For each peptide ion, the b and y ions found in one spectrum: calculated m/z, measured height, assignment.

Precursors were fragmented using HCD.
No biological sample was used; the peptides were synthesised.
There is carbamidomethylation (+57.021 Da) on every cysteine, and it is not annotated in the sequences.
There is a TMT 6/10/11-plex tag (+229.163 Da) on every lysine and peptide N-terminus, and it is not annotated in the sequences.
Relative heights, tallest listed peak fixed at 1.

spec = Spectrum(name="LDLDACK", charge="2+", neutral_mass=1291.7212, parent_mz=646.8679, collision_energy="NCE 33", peaks=[(343.254,0.320,"b1"),(376.276,0.220,"y1"),(458.281,0.920,"b2"),(536.306,0.210,"y2"),(571.365,0.160,"b3"),(607.344,1.000,"y3"),(686.392,1.000,"b4"),(722.370,0.300,"y4"),(757.429,0.140,"b5"),(835.455,0.580,"y5"),(917.460,0.110,"b6"),(950.481,0.440,"y6")])

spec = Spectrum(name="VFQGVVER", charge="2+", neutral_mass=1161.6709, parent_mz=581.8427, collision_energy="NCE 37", peaks=[(175.119,1.000,"y1"),(304.162,0.055,"y2"),(329.239,0.327,"b1"),(403.230,0.055,"y3"),(476.307,0.146,"b2"),(559.320,0.146,"y5"),(604.366,0.146,"b3"),(661.387,0.655,"b4"),(687.378,0.127,"y6"),(760.456,0.618,"b5"),(834.447,0.636,"y7"),(859.524,0.309,"b6"),(988.567,0.273,"b7")])

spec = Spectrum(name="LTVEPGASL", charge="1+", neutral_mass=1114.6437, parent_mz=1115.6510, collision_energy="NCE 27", peaks=[(343.254,0.080,"b1"),(444.245,0.130,"y5"),(444.302,0.090,"b2"),(543.370,0.210,"b3"),(573.288,0.020,"y6"),(672.413,1.000,"b4"),(769.466,0.030,"b5"),(826.487,0.040,"b6"),(897.524,0.130,"b7"),(984.556,0.090,"b8")])

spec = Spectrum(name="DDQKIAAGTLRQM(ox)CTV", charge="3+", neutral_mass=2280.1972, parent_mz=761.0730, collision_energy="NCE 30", peaks=[(118.086,0.030,"y1"),(219.134,0.130,"y2"),(345.197,0.360,"b1"),(379.165,0.060,"y3"),(460.224,1.000,"b2"),(473.274,0.600,"b4++"),(529.816,0.700,"b5++"),(565.335,0.820,"b6++"),(588.283,0.080,"b3"),(600.853,0.480,"b7++"),(629.364,0.250,"b8++"),(679.888,0.350,"b9++"),(736.430,0.260,"b10++"),(810.360,0.030,"y6"),(814.480,0.120,"b11++"),(847.468,0.040,"y13++"),(911.497,0.250,"y14++"),(969.011,0.080,"y15++"),(1032.042,0.500,"b14++"),(1081.513,0.060,"y9"),(1152.550,0.070,"y10"),(1223.587,0.070,"y11"),(1336.671,0.030,"y12")])

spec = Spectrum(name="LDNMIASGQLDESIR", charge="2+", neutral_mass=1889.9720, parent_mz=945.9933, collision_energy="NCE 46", peaks=[(175.119,0.870,"y1"),(288.203,0.120,"y2"),(343.254,0.310,"b1"),(375.235,0.390,"y3"),(458.281,1.000,"b2"),(504.278,0.760,"y4"),(572.324,0.900,"b3"),(619.305,0.070,"y5"),(703.365,0.660,"b4"),(732.389,0.030,"y6"),(816.449,0.220,"b5"),(860.447,0.020,"y7"),(887.486,0.120,"b6"),(917.469,0.040,"y8"),(974.518,0.030,"b7"),(1004.501,0.040,"y9"),(1031.539,0.030,"b8"),(1075.538,0.040,"y10"),(1159.598,0.020,"b9"),(1188.622,0.020,"y11"),(1319.662,0.010,"y12"),(1433.705,0.020,"y13")])

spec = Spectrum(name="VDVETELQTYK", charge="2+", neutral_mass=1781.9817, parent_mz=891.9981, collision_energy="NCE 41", peaks=[(329.239,0.240,"b1"),(376.276,0.270,"y1"),(444.266,1.000,"b2"),(539.339,0.190,"y2"),(543.334,0.190,"b3"),(640.387,0.160,"y3"),(672.377,0.290,"b4"),(768.445,0.070,"y4"),(773.424,0.140,"b5"),(881.529,0.050,"y5"),(902.467,0.280,"b6"),(1010.572,0.010,"y6"),(1015.551,0.090,"b7"),(1111.620,0.030,"y7"),(1143.609,0.040,"b8"),(1240.662,0.010,"y8"),(1339.731,0.010,"y9")])

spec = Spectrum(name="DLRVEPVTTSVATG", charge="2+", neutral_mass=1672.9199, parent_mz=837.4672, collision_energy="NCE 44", peaks=[(177.087,0.526,"y2"),(248.124,0.052,"y3"),(345.197,1.000,"b1"),(458.281,0.299,"b2"),(519.811,0.505,"b7++"),(570.335,0.474,"b8++"),(614.382,0.216,"b3"),(620.859,0.320,"b9++"),(664.375,0.278,"b10++"),(713.451,0.062,"b4"),(713.909,0.031,"b11++"),(842.493,0.288,"b5"),(939.546,0.082,"b6"),(1038.615,0.093,"b7"),(1139.662,0.041,"b8"),(1240.710,0.031,"b9"),(1327.742,0.031,"b10"),(1329.737,0.041,"y13")])

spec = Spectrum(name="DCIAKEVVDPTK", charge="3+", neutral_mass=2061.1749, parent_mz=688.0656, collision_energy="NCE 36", peaks=[(287.692,0.020,"y3++"),(345.197,0.100,"b1"),(376.276,0.160,"y1"),(477.323,0.050,"y2"),(505.228,0.060,"b2"),(523.807,0.070,"b5++"),(574.376,1.000,"y3"),(588.328,0.310,"b6++"),(618.312,0.050,"b3"),(637.863,0.220,"b7++"),(687.397,0.130,"b8++"),(689.403,0.100,"y4"),(722.942,0.030,"y9++"),(744.910,0.670,"b9++"),(788.472,0.050,"y5"),(859.500,0.030,"y11++"),(887.540,0.030,"y6"),(1016.583,0.020,"y7")])

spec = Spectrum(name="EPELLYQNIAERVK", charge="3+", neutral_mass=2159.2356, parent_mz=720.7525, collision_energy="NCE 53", peaks=[(316.226,0.030,"y3++"),(359.213,1.000,"b1"),(376.276,0.480,"y1"),(416.266,0.010,"y5++"),(456.266,0.130,"b2"),(475.344,0.180,"y2"),(585.308,0.740,"b3"),(631.445,0.040,"y3"),(698.392,0.360,"b4"),(760.488,0.010,"y4"),(811.476,0.140,"b5"),(831.525,0.020,"y5"),(944.609,0.010,"y6"),(974.540,0.020,"b6"),(1058.652,0.020,"y7"),(1186.711,0.020,"y8"),(1349.774,0.010,"y9")])